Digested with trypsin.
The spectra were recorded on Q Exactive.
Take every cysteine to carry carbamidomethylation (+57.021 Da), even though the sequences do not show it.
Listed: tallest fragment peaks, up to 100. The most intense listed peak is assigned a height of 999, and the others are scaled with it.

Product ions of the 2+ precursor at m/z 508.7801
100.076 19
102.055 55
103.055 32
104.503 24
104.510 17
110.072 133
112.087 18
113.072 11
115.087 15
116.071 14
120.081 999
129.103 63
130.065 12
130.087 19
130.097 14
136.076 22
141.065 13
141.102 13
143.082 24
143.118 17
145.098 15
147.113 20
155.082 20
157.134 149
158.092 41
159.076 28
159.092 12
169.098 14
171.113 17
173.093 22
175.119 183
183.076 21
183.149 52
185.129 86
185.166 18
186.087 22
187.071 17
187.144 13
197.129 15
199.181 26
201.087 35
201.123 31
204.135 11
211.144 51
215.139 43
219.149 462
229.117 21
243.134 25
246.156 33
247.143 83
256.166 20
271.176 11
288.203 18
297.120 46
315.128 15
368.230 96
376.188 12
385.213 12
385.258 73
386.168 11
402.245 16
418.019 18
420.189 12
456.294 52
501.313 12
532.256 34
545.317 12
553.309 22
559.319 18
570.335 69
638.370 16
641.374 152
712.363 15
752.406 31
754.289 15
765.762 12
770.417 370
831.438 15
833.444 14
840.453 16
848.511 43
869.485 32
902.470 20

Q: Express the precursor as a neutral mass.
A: 1015.546 Da. Working: subtract the proton mass 1.00728 from the m/z, then multiply by 2.

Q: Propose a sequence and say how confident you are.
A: FVEANAPLR (prob. 99%)

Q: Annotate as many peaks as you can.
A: 102.055 imm E, 112.087 imm R-NH3, 120.081 imm F, 141.102 internal AP-CO, 158.092 y1-NH3+, 169.098 internal AP, 173.093 internal EA-CO, 175.119 y1+, 183.076 internal EA-H2O, 183.149 internal PL-CO, 186.087 internal AN, 201.087 internal EA, 201.123 internal VE-CO, 211.144 internal PL, 219.149 a2+, 229.117 internal VE, 247.143 b2+, 271.176 y2-NH3+, 288.203 y2+, 297.120 internal EAN-H2O, 315.128 internal EAN, 368.230 y3-NH3+, 376.188 b3+, 385.258 y3+, 386.168 internal EANA, 456.294 y4+, 553.309 y5-NH3+, 570.335 y5+, 641.374 y6+, 752.406 y7-H2O+, 770.417 y7+, 869.485 y8+

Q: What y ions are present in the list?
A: y1, y2, y3, y4, y5, y6, y7 and y8.

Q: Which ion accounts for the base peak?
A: At m/z 120.081: imm F, corresponding to the immonium ion of phenylalanine.

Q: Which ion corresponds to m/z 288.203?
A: The peak at m/z 288.203 is y2+: the last 2 residues (LR), charge 1+.

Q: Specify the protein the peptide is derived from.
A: Enoyl-[acyl-carrier-protein] reductase [NADH] (fabI, A0ABR4RI26), residues 210 to 218.